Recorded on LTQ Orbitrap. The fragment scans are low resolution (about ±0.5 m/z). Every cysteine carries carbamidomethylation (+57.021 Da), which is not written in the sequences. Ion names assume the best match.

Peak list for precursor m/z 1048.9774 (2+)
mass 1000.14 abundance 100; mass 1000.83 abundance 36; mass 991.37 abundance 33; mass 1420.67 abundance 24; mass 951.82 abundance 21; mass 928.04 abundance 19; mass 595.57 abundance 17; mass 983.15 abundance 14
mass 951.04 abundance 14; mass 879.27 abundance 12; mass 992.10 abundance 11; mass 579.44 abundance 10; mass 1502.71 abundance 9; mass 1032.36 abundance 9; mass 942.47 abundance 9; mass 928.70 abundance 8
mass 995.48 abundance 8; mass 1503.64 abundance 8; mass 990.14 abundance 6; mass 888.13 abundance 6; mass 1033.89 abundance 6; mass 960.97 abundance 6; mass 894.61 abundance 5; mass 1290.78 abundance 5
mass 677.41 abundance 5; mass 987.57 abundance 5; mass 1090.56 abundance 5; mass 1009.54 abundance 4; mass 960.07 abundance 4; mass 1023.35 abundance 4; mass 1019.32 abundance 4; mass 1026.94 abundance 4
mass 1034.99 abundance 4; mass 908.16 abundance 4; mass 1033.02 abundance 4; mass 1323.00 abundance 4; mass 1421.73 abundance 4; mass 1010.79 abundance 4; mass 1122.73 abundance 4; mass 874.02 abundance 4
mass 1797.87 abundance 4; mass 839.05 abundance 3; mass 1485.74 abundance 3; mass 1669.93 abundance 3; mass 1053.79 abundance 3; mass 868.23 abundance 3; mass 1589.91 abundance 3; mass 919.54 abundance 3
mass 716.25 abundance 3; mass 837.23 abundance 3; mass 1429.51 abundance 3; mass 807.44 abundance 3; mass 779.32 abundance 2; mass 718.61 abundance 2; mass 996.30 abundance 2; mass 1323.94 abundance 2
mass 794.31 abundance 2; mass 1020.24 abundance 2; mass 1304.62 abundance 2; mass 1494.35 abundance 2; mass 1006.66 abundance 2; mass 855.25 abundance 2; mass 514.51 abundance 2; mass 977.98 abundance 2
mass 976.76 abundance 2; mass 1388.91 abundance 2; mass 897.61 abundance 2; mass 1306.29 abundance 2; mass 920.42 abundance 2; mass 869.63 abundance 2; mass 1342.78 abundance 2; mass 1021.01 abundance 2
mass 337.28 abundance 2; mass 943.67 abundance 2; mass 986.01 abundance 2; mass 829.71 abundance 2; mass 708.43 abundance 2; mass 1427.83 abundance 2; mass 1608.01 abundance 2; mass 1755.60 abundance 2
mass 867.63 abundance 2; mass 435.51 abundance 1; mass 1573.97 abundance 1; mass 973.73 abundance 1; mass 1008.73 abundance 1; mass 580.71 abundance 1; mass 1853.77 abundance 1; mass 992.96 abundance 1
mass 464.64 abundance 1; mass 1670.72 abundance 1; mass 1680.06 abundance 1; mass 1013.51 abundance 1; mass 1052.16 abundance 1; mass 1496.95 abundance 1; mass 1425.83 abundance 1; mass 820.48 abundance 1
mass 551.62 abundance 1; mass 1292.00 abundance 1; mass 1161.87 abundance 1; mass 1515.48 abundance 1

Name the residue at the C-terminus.
Lysine, K.

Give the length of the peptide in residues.
18 residues in total.

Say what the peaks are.
- 595.57: y5+
- 807.44: y7+ +VI
- 1122.73: y10+ +DAE
- 1420.67: y13+ +PNS
- 928.04: y16++ +PRT(ph)
- 992.10: y17++ +Q
- 677.41: b5+
- 1090.56: b9+
- 1290.78: b11+ +AE
- 1502.71: b13+ +VI
- 983.15: y17-H2O++
- 579.44: b5-H3PO4+
- 1485.74: b13-NH3+
- 1669.93: b15-NH3+
- 879.27: y16-H3PO4++ or y15++
- 1000.14: precursor-H3PO4++
- 1421.73: y13+ isotope

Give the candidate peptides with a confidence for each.
1) NQPRT(ph)PNSDAEVIALS(ph)PK	95%